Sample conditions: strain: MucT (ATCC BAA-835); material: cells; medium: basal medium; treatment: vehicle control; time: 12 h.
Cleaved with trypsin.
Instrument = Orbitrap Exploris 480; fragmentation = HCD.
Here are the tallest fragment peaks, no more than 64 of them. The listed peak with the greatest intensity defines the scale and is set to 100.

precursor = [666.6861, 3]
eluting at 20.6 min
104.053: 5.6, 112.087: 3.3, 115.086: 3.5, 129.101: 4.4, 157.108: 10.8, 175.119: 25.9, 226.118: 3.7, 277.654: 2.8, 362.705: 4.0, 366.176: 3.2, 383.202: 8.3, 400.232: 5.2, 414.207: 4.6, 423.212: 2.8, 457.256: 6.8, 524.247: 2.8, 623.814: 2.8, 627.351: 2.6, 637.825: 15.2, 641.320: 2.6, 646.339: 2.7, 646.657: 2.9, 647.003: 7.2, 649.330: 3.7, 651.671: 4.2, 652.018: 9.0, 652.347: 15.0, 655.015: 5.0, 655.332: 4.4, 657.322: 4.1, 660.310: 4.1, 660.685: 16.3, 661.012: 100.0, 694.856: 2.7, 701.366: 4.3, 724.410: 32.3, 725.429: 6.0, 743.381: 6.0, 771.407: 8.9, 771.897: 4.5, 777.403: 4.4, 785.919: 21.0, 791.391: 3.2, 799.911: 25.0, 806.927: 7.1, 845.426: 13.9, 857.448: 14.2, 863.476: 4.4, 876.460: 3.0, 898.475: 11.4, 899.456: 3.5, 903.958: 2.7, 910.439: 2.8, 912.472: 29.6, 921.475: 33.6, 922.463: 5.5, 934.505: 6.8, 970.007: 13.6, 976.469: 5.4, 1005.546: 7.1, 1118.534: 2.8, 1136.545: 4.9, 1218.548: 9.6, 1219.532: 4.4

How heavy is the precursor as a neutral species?
M = (m/z − 1.00728) × 3 = 1997.036 Da.

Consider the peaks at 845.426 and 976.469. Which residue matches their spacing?
For a gap of 131.043, the match is methionine (M), with residue mass 131.040.

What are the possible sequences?
RQTAPFSGMAARPNLPQR (prob. 0.99)

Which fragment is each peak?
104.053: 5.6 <Imm-M>, 112.087: 3.3 <Imm-R-NH3>, 115.086: 3.5 <unassigned>, 129.101: 4.4 <unassigned>, 157.108: 10.8 <y1-H2O>, 175.119: 25.9 <y1>, 226.118: 3.7 <int(PQ)>, 277.654: 2.8 <b5++>, 362.705: 4.0 <y6++>, 366.176: 3.2 <unassigned>, 383.202: 8.3 <y3-NH3>, 400.232: 5.2 <y3>, 414.207: 4.6 <b8-H2O++>, 423.212: 2.8 <b8++>, 457.256: 6.8 <b4>, 524.247: 2.8 <b10++>, 623.814: 2.8 <unassigned>, 627.351: 2.6 <y5>, 637.825: 15.2 <b12++>, 641.320: 2.6 <unassigned>, 646.339: 2.7 <unassigned>, 646.657: 2.9 <unassigned>, 647.003: 7.2 <unassigned>, 649.330: 3.7 <unassigned>, 651.671: 4.2 <unassigned>, 652.018: 9.0 <unassigned>, 652.347: 15.0 <unassigned>, 655.015: 5.0 <unassigned>, 655.332: 4.4 <unassigned>, 657.322: 4.1 <unassigned>, 660.310: 4.1 <unassigned>, 660.685: 16.3 <precursor-H2O+++>, 661.012: 100.0 <precursor-NH3+++>, 694.856: 2.7 <unassigned>, 701.366: 4.3 <b6>, 724.410: 32.3 <y6>, 725.429: 6.0 <unassigned>, 743.381: 6.0 <b14++>, 771.407: 8.9 <y14++>, 771.897: 4.5 <unassigned>, 777.403: 4.4 <unassigned>, 785.919: 21.0 <unassigned>, 791.391: 3.2 <b15-NH3++>, 799.911: 25.0 <b15++>, 806.927: 7.1 <y15++>, 845.426: 13.9 <b8>, 857.448: 14.2 <y16++>, 863.476: 4.4 <y7-NH3>, 876.460: 3.0 <unassigned>, 898.475: 11.4 <unassigned>, 899.456: 3.5 <unassigned>, 903.958: 2.7 <b17-NH3++>, 910.439: 2.8 <unassigned>, 912.472: 29.6 <b17++>, 921.475: 33.6 <y17++>, 922.463: 5.5 <unassigned>, 934.505: 6.8 <y8-NH3>, 970.007: 13.6 <unassigned>, 976.469: 5.4 <b9>, 1005.546: 7.1 <y9-NH3>, 1118.534: 2.8 <b11>, 1136.545: 4.9 <unassigned>, 1218.548: 9.6 <unassigned>, 1219.532: 4.4 <unassigned>

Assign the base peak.
You are looking at precursor-NH3+++ at m/z 661.012, which corresponds to the whole peptide after loss of ammonia.

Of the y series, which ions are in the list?
y1, y3, y5, y6, y14, y15, y16 and y17.

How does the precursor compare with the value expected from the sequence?
Error in ppm: -0.6 (calculated m/z 666.6865).